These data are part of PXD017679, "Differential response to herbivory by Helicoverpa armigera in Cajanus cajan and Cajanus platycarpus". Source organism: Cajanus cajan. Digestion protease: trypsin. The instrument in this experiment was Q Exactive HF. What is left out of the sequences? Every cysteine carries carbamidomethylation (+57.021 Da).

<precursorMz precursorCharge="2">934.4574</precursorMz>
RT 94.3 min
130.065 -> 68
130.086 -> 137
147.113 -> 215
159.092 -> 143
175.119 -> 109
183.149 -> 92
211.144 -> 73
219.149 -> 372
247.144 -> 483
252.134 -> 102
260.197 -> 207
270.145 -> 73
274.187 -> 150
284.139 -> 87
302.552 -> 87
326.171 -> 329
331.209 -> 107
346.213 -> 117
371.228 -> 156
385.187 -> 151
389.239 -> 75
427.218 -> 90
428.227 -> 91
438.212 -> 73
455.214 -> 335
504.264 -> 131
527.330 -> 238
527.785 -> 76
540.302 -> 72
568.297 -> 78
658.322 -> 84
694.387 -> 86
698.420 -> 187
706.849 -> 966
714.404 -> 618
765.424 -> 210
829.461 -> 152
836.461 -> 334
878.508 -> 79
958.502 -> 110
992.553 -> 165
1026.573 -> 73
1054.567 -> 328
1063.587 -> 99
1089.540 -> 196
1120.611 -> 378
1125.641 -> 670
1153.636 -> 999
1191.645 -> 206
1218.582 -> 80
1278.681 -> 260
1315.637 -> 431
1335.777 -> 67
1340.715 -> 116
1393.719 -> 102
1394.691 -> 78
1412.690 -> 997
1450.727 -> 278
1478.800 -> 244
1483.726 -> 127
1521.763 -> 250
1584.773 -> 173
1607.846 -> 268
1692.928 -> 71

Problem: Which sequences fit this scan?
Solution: WPTAPPEMEMPVVEVR
Assignment confidence: 0.99

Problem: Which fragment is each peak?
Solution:
m/z 175.119: y1
m/z 274.187: y2
m/z 698.420: y6
m/z 829.461: y7
m/z 958.502: y8
m/z 1089.540: y9
m/z 1218.582: y10
m/z 1315.637: y11
m/z 658.322: y11++
m/z 1412.690: y12
m/z 706.849: y12++
m/z 1483.726: y13
m/z 1584.773: y14
m/z 284.139: b2
m/z 385.187: b3
m/z 1394.691: y12-H2O
m/z 438.212: b4-H2O
m/z 252.134: internal-PTA-H2O
m/z 270.145: internal-PTA
m/z 159.092: imm(W)
Probably co-isolated: VFVAGDSAGANIASYLGVR [z=2] - b2 247.144, y3 331.209, b3 346.213, y6 694.387, y7 765.424, y8 878.508, y9 992.553, y10 1063.587, y11 1120.611, y12 1191.645, y13 1278.681, y15 1450.727, y16 1521.763